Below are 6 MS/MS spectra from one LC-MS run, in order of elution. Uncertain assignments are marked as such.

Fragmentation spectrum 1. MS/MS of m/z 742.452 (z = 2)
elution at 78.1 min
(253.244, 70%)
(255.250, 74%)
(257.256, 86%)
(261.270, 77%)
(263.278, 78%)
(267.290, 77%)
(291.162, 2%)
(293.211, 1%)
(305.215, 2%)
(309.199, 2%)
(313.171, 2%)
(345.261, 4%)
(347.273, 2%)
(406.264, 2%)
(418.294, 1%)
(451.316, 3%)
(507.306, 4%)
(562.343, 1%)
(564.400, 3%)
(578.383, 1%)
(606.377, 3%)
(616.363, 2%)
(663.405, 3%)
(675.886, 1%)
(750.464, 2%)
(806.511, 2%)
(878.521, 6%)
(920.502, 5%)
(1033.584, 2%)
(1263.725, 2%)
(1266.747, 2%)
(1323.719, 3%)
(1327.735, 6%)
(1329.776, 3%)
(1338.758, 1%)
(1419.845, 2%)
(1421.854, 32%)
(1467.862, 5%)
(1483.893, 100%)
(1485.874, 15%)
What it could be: {"[+304.2071]-TTVGAGELK[+304.2071]": "fairly confident"}
Chemical formula: C53[13C]14H116N12[15N]4O20 | Explained intensity: 20% | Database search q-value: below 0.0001
Fragment matches:
(253.244, 70%) [n/a]
(255.250, 74%) [n/a]
(257.256, 86%) [n/a]
(261.270, 77%) [n/a]
(263.278, 78%) [n/a]
(267.290, 77%) [n/a]
(291.162, 2%) [n/a]
(293.211, 1%) [n/a]
(305.215, 2%) [cleaved tag]
(309.199, 2%) [n/a]
(313.171, 2%) [n/a]
(345.261, 4%) [n/a]
(347.273, 2%) [n/a]
(406.264, 2%) [b1]
(418.294, 1%) [n/a]
(451.316, 3%) [y1]
(507.306, 4%) [b2]
(562.343, 1%) [n/a]
(564.400, 3%) [y2]
(578.383, 1%) [a3]
(606.377, 3%) [b3]
(616.363, 2%) [n/a]
(663.405, 3%) [b4]
(675.886, 1%) [n/a]
(750.464, 2%) [y4]
(806.511, 2%) [n/a]
(878.521, 6%) [y6]
(920.502, 5%) [b7]
(1033.584, 2%) [b8]
(1263.725, 2%) [n/a]
(1266.747, 2%) [n/a]
(1323.719, 3%) [n/a]
(1327.735, 6%) [n/a]
(1329.776, 3%) [n/a]
(1338.758, 1%) [n/a]
(1419.845, 2%) [n/a]
(1421.854, 32%) [n/a]
(1467.862, 5%) [n/a]
(1483.893, 100%) [precursor]
(1485.874, 15%) [n/a]

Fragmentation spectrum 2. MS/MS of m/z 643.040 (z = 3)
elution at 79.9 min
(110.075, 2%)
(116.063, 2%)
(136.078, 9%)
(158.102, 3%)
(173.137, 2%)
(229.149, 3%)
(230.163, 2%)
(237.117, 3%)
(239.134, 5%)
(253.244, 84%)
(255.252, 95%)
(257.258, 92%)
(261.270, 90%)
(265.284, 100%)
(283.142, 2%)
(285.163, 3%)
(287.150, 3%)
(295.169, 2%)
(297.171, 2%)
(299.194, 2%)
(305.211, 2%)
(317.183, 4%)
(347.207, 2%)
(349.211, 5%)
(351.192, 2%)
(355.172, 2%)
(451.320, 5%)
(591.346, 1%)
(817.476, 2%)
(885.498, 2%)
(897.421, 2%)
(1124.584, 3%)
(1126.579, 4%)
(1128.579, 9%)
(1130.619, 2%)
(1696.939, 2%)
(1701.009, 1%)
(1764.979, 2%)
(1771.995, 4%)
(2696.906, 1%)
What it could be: {"[+304.2071]-ANEYDFK[+304.2071]K[+304.2071]": "fairly confident"}
Chemical formula: C70[13C]21H142N14[15N]6O24 | Explained intensity: 3% | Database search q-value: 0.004
Fragment matches:
(110.075, 2%) [n/a]
(116.063, 2%) [n/a]
(136.078, 9%) [immonium Y]
(158.102, 3%) [n/a]
(173.137, 2%) [n/a]
(229.149, 3%) [n/a]
(230.163, 2%) [n/a]
(237.117, 3%) [n/a]
(239.134, 5%) [n/a]
(253.244, 84%) [n/a]
(255.252, 95%) [n/a]
(257.258, 92%) [n/a]
(261.270, 90%) [n/a]
(265.284, 100%) [n/a]
(283.142, 2%) [n/a]
(285.163, 3%) [n/a]
(287.150, 3%) [n/a]
(295.169, 2%) [n/a]
(297.171, 2%) [n/a]
(299.194, 2%) [n/a]
(305.211, 2%) [n/a]
(317.183, 4%) [n/a]
(347.207, 2%) [n/a]
(349.211, 5%) [n/a]
(351.192, 2%) [n/a]
(355.172, 2%) [n/a]
(451.320, 5%) [y1]
(591.346, 1%) [a3]
(817.476, 2%) [n/a]
(885.498, 2%) [n/a]
(897.421, 2%) [b5]
(1124.584, 3%) [n/a]
(1126.579, 4%) [n/a]
(1128.579, 9%) [n/a]
(1130.619, 2%) [n/a]
(1696.939, 2%) [n/a]
(1701.009, 1%) [n/a]
(1764.979, 2%) [n/a]
(1771.995, 4%) [n/a]
(2696.906, 1%) [n/a]

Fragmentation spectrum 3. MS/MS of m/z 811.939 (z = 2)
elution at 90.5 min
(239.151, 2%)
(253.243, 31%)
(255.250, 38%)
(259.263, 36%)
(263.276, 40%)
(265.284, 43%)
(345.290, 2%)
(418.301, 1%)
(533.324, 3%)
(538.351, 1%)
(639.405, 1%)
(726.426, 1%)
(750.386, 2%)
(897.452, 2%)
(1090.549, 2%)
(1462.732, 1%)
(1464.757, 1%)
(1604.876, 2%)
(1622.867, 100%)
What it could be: {"[+304.2071]-LDGC[+57.0215]FSTSK[+304.2071]": "fairly confident"}
Chemical formula: C58[13C]14H117N13[15N]4O22S | Explained intensity: 36% | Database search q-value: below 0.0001 | Taxon: Cricetulus griseus
Fragment matches:
(239.151, 2%) [n/a]
(253.243, 31%) [n/a]
(255.250, 38%) [n/a]
(259.263, 36%) [n/a]
(263.276, 40%) [n/a]
(265.284, 43%) [n/a]
(345.290, 2%) [n/a]
(418.301, 1%) [b1]
(533.324, 3%) [b2]
(538.351, 1%) [y2]
(639.405, 1%) [y3]
(726.426, 1%) [y4]
(750.386, 2%) [b4]
(897.452, 2%) [b5]
(1090.549, 2%) [y7]
(1462.732, 1%) [n/a]
(1464.757, 1%) [n/a]
(1604.876, 2%) [n/a]
(1622.867, 100%) [precursor]

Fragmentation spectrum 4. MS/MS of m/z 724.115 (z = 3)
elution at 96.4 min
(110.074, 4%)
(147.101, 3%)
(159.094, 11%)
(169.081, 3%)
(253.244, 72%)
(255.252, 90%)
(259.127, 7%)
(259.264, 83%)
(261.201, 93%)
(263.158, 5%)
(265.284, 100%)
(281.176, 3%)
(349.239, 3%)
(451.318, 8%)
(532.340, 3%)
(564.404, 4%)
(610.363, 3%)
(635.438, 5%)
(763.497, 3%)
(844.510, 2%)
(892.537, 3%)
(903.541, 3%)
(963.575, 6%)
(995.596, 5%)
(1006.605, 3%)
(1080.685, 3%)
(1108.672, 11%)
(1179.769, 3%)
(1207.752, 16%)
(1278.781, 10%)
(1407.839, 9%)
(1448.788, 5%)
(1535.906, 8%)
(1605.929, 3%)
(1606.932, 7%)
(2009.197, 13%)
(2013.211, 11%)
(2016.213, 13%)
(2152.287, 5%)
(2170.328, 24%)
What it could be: {"[+304.2071]-K[+304.2071]EELVAEQALK[+304.2071]": "tentative", "[+304.2071]-K[+304.2071]EELVAEQAIK[+304.2071]": "doubtful"}
Fragment matches for the leading candidate:
(110.074, 4%) [n/a]
(147.101, 3%) [n/a]
(159.094, 11%) [n/a]
(169.081, 3%) [n/a]
(253.244, 72%) [n/a]
(255.252, 90%) [n/a]
(259.127, 7%) [n/a]
(259.264, 83%) [n/a]
(261.201, 93%) [n/a]
(263.158, 5%) [n/a]
(265.284, 100%) [n/a]
(281.176, 3%) [n/a]
(349.239, 3%) [n/a]
(451.318, 8%) [y1]
(532.340, 3%) [n/a]
(564.404, 4%) [y2]
(610.363, 3%) [n/a]
(635.438, 5%) [y3]
(763.497, 3%) [y4]
(844.510, 2%) [n/a]
(892.537, 3%) [y5]
(903.541, 3%) [n/a]
(963.575, 6%) [y6]
(995.596, 5%) [b3]
(1006.605, 3%) [n/a]
(1080.685, 3%) [a4]
(1108.672, 11%) [b4]
(1179.769, 3%) [n/a]
(1207.752, 16%) [b5]
(1278.781, 10%) [b6]
(1407.839, 9%) [b7]
(1448.788, 5%) [n/a]
(1535.906, 8%) [b8]
(1605.929, 3%) [n/a]
(1606.932, 7%) [b9]
(2009.197, 13%) [n/a]
(2013.211, 11%) [n/a]
(2016.213, 13%) [n/a]
(2152.287, 5%) [n/a]
(2170.328, 24%) [precursor]

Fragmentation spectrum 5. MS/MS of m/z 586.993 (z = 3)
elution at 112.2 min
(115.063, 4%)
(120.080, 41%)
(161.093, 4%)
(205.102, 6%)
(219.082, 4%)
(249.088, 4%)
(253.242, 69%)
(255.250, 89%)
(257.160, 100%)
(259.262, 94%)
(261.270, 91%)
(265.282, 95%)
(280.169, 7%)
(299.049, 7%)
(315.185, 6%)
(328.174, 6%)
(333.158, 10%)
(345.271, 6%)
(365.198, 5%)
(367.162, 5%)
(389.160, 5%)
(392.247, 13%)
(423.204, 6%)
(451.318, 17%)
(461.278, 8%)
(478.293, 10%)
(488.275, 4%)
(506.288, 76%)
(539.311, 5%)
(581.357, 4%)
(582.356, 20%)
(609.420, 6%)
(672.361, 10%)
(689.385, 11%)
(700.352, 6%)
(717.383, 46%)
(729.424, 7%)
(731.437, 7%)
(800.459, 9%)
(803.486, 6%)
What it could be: {"[+304.2071]-SNPNIEAFMK[+304.2071]": "confident"}
Chemical formula: C66[13C]14H129N15[15N]4O22S | Explained intensity: 28% | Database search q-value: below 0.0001
Fragment matches:
(115.063, 4%) [n/a]
(120.080, 41%) [immonium F]
(161.093, 4%) [n/a]
(205.102, 6%) [n/a]
(219.082, 4%) [n/a]
(249.088, 4%) [n/a]
(253.242, 69%) [n/a]
(255.250, 89%) [n/a]
(257.160, 100%) [n/a]
(259.262, 94%) [n/a]
(261.270, 91%) [n/a]
(265.282, 95%) [n/a]
(280.169, 7%) [n/a]
(299.049, 7%) [n/a]
(315.185, 6%) [n/a]
(328.174, 6%) [n/a]
(333.158, 10%) [n/a]
(345.271, 6%) [n/a]
(365.198, 5%) [n/a]
(367.162, 5%) [n/a]
(389.160, 5%) [n/a]
(392.247, 13%) [b1]
(423.204, 6%) [n/a]
(451.318, 17%) [y1]
(461.278, 8%) [n/a]
(478.293, 10%) [a2]
(488.275, 4%) [b2-18]
(506.288, 76%) [b2]
(539.311, 5%) [n/a]
(581.357, 4%) [n/a]
(582.356, 20%) [y2]
(609.420, 6%) [n/a]
(672.361, 10%) [n/a]
(689.385, 11%) [a4]
(700.352, 6%) [b4-17]
(717.383, 46%) [b4]
(729.424, 7%) [y3]
(731.437, 7%) [n/a]
(800.459, 9%) [y4]
(803.486, 6%) [n/a]

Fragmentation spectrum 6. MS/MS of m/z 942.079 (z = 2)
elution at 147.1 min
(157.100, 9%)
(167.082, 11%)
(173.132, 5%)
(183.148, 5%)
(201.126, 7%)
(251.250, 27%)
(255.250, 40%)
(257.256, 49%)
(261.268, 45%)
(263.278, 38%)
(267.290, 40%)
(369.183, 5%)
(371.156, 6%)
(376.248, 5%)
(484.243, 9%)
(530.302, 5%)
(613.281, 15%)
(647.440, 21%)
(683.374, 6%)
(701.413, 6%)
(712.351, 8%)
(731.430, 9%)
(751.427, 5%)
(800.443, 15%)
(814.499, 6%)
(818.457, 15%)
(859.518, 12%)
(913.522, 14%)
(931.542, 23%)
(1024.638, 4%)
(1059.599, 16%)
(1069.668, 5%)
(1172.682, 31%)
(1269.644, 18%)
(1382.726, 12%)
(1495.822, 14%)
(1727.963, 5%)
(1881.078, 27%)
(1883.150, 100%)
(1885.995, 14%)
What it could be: {"[+304.2071]-APLDIPIPDPVK[+304.2071]": "fairly confident"}
Chemical formula: C76[13C]14H149N15[15N]4O23 | Explained intensity: 22% | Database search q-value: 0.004
Fragment matches:
(157.100, 9%) [n/a]
(167.082, 11%) [n/a]
(173.132, 5%) [n/a]
(183.148, 5%) [n/a]
(201.126, 7%) [n/a]
(251.250, 27%) [n/a]
(255.250, 40%) [n/a]
(257.256, 49%) [n/a]
(261.268, 45%) [n/a]
(263.278, 38%) [n/a]
(267.290, 40%) [n/a]
(369.183, 5%) [n/a]
(371.156, 6%) [n/a]
(376.248, 5%) [b1]
(484.243, 9%) [n/a]
(530.302, 5%) [n/a]
(613.281, 15%) [n/a]
(647.440, 21%) [y3]
(683.374, 6%) [n/a]
(701.413, 6%) [b4]
(712.351, 8%) [n/a]
(731.430, 9%) [n/a]
(751.427, 5%) [n/a]
(800.443, 15%) [n/a]
(814.499, 6%) [b5]
(818.457, 15%) [n/a]
(859.518, 12%) [y5]
(913.522, 14%) [n/a]
(931.542, 23%) [n/a]
(1024.638, 4%) [b7]
(1059.599, 16%) [n/a]
(1069.668, 5%) [n/a]
(1172.682, 31%) [n/a]
(1269.644, 18%) [n/a]
(1382.726, 12%) [n/a]
(1495.822, 14%) [n/a]
(1727.963, 5%) [n/a]
(1881.078, 27%) [n/a]
(1883.150, 100%) [precursor]
(1885.995, 14%) [n/a]

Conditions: Sampled organism(s): Cricetulus griseus. Experimental condition: run type: fraction series; strain: CHO-K1 GS; material: cells; extract: tryptic peptides, high pH reversed-phase fraction; fraction: fraction 3. The proteins were cleaved with trypsin. Instrument | timsTOF Pro.